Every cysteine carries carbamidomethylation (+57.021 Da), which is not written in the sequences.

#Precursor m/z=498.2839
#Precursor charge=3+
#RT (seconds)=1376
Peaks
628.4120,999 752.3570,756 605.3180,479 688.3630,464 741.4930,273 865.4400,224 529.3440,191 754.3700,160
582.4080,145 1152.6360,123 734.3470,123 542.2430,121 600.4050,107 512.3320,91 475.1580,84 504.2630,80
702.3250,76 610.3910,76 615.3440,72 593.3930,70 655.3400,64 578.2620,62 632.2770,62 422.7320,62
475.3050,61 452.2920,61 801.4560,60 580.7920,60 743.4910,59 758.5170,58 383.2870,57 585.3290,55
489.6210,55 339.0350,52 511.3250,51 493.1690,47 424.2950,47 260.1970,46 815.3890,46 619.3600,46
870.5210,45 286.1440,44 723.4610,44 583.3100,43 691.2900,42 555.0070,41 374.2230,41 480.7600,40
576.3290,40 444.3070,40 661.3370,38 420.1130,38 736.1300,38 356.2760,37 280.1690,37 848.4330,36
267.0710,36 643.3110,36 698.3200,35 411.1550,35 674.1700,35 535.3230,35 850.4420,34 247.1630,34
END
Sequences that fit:
- KIISSVIM[Oxidation]TEDIK (99%)
PTMs: oxidation on M8
Mass error: +5.4 ppm
Explained intensity: 50%
Cleavages seen: 6 of 12
Source protein: Eukaryotic translation initiation factor 4 gamma 1 (Eif4g1, Q6NZJ6)
Location: 718-730
Annotated peaks: 628.4120 b(6) | 752.3570 y(6) | 605.3180 y(5) | 741.4930 b(7) | 865.4400 y(7) | 529.3440 b(5) | 734.3470 y(6)-H2O | 504.2630 y(4) | 610.3910 b(6)-H2O | 511.3250 b(5)-H2O | 424.2950 b(4)-H2O | 260.1970 y(2) | 870.5210 b(8)-H2O

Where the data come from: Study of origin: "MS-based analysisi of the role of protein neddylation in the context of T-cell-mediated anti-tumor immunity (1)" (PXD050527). Source species: Mus musculus. The sample: extract: SDS-PAGE lane, in-gel tryptic digest. Proteolytic enzyme: trypsin. The measurements were made on timsTOF Pro.